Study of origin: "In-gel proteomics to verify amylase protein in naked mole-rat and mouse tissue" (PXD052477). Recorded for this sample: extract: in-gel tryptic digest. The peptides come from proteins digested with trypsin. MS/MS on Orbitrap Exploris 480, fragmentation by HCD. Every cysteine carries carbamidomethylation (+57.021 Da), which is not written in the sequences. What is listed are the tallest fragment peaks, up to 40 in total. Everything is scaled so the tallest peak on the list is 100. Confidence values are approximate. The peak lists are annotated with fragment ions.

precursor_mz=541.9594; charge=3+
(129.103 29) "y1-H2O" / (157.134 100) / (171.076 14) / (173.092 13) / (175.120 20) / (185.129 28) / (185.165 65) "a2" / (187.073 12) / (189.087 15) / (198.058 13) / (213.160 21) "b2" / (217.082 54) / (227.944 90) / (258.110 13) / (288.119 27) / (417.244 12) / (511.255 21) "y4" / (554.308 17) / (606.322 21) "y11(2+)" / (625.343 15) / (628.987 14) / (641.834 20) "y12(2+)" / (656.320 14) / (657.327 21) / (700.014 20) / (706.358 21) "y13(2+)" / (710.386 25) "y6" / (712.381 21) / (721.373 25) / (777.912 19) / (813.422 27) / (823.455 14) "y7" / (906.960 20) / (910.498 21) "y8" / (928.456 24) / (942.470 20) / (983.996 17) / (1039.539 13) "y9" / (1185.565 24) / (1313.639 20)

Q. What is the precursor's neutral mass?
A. It comes to 1622.856 Da, via (m/z − 1.00728) × 3.

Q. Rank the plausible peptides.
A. VLEAATESLAKYNSK
Probability correct: 99%

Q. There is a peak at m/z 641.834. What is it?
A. The m/z 641.834 peak is y12(2+), meaning the last 12 residues (AATESLAKYNSK), charge 2+.